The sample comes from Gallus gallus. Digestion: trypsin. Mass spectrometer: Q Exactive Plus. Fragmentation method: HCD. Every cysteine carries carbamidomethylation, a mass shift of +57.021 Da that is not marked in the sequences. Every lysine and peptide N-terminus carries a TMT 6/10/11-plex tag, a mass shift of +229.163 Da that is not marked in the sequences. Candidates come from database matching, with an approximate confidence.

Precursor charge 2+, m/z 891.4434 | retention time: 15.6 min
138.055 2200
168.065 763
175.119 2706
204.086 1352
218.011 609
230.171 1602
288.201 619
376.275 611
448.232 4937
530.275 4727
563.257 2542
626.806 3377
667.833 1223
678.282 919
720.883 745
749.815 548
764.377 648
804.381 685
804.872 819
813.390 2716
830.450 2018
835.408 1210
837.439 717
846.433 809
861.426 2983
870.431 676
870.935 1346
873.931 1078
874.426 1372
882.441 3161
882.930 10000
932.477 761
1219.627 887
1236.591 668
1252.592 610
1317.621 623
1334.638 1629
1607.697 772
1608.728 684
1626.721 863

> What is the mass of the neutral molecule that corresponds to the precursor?
The expression (m/z − 1.00728) × 2 evaluates to 1780.872 Da.

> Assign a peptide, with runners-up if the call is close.
GQDYAALRDDCLR (0.99)

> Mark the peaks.
y(1) = 175.119; y(2) = 288.201; y(3) = 448.232; y(4) = 563.257; y(5) = 678.282; y(10) = 1252.592; y(10) 2+ = 626.806; b(3) = 530.275; b(5) = 764.377; b(6) = 835.408; b(9) = 1219.627; b(10) = 1334.638; b(10) 2+ = 667.833; b(12) 2+ = 804.381; b(10)-NH3 = 1317.621; precursor-H2O 2+ = 882.441; precursor-NH3 2+ = 882.930; cleaved tag = 230.171

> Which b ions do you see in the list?
b3, b5, b6, b9, b10 and b12.

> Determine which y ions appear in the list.
y1, y2, y3, y4, y5 and y10.

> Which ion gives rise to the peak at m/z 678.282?
Ion: y(5). m/z: 678.282. Corresponds to the last 5 residues (DDCLR), charge 1+.

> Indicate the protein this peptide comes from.
Calpain-1 catalytic subunit (O42133), residues 39 to 51 (not unique: other genes encoding it, 1).